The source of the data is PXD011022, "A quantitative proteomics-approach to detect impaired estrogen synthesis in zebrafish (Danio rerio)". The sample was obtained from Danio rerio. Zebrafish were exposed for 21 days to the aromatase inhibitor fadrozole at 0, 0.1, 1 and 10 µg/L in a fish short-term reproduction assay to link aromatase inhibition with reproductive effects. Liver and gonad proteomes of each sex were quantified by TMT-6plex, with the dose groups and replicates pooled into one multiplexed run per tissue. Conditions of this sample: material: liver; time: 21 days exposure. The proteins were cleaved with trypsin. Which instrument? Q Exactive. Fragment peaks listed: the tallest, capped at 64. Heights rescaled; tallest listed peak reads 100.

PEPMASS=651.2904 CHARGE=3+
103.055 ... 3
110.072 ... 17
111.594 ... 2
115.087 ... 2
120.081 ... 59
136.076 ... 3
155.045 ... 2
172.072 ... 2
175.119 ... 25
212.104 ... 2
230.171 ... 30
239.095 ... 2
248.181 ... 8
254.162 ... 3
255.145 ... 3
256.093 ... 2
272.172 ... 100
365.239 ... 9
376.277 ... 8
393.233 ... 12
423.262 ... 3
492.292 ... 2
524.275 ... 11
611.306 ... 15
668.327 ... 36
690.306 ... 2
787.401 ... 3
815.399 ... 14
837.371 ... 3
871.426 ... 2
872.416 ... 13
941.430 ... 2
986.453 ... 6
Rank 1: [TMT6plex]-YMSGFGNEFSSEDPR
Match confidence: 0.99
Chemical formula: C82[13C]4H123N20[15N]O29S
Monoisotopic mass: 1950.8621 Da
Mass error: -6.5 ppm
Matched intensity: 86%
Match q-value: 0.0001
Source protein: Homogentisate 1,2-dioxygenase (hgd, Q6P2V4)
Residues: 6-20
Protein's organism: Danio rerio
Interpreted peaks: 175.12 -> y1+ +R | 272.17 -> y2+ +P | 690.31 -> y6+ | 837.37 -> y7+ +F | 393.23 -> b1+ +[TMT6plex]-Y | 524.28 -> b2+ +M | 611.31 -> b3+ +S | 668.33 -> b4+ +G | 815.40 -> b5+ +F | 872.42 -> b6+ +G | 986.45 -> b7+ +N | 254.16 -> y2-H2O+ | 255.15 -> y2-NH3+ | 365.24 -> a1+ | 787.40 -> a5+ | 172.07 -> int. GN | 120.08 -> imm. F | 136.08 -> imm. Y | 230.17 -> cleaved tag